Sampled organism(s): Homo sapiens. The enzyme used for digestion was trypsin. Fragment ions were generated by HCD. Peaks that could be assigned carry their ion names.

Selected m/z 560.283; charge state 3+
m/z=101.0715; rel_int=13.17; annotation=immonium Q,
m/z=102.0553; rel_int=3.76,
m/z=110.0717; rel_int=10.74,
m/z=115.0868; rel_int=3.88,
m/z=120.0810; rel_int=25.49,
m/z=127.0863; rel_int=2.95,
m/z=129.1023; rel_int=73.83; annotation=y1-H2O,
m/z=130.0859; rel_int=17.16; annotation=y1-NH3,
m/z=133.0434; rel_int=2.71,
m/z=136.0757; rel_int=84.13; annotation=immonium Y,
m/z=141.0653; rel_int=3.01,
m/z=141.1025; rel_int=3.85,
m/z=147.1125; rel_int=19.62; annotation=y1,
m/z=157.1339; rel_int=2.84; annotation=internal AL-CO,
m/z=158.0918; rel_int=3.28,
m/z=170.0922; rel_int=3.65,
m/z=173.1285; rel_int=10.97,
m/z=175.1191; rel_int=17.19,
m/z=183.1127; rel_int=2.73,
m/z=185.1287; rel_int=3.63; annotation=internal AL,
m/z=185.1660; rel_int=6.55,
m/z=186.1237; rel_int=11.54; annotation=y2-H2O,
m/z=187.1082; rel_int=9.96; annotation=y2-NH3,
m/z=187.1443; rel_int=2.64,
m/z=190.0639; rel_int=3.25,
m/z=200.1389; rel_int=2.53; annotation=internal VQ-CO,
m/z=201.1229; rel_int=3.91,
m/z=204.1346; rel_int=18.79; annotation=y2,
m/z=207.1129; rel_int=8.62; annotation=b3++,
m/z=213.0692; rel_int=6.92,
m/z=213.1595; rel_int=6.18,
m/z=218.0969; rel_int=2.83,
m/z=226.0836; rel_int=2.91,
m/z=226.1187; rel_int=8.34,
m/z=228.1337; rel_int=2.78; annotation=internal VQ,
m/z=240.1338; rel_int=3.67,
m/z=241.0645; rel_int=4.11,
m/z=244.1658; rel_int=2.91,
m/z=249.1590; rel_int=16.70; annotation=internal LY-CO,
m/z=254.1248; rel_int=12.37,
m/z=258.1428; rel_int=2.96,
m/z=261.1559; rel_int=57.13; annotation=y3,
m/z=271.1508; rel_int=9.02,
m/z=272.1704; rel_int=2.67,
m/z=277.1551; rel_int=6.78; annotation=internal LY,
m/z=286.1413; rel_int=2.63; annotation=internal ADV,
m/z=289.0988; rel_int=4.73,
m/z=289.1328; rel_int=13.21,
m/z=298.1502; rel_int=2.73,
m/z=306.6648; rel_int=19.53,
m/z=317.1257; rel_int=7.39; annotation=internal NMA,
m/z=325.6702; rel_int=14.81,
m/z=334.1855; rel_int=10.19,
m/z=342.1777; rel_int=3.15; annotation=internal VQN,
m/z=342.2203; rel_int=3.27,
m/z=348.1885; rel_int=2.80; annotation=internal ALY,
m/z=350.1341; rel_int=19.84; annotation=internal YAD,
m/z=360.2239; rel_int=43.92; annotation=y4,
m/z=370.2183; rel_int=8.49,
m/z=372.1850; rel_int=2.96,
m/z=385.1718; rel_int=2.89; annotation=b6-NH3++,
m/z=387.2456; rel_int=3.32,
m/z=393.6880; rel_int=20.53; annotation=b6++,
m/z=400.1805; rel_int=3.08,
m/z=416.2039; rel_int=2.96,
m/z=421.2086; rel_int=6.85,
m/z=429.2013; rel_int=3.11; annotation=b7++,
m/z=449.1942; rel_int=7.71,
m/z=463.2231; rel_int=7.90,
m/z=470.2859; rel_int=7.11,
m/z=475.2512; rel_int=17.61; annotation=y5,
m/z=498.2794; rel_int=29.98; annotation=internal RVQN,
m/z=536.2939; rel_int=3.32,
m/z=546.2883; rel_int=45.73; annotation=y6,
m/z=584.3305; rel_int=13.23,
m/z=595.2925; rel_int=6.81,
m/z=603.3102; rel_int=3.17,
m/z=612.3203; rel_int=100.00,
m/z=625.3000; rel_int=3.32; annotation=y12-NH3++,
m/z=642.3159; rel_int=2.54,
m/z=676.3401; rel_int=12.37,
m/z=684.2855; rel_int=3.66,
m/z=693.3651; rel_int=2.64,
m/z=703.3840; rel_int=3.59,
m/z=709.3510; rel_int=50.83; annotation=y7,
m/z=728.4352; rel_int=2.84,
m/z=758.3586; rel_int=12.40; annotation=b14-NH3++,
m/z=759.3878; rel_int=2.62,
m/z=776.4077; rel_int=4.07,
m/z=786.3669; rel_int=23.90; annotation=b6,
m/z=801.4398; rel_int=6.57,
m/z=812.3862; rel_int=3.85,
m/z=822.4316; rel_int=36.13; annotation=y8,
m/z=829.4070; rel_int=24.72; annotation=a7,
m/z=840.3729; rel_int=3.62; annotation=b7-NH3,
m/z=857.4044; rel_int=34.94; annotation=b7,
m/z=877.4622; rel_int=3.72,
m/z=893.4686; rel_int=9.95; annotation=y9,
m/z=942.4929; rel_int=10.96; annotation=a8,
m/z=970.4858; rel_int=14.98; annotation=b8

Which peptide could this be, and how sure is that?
{"[Carbamyl]-NRVQNMALYADVGGK": 0.99}

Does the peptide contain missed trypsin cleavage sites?
Missed cleavages: 1; C-terminal to R2.

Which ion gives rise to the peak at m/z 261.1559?
m/z: 261.1559 | Ion: y3 | Description: the last 3 residues (GGK), charge 1+

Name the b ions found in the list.
b3, b6, b7 and b8.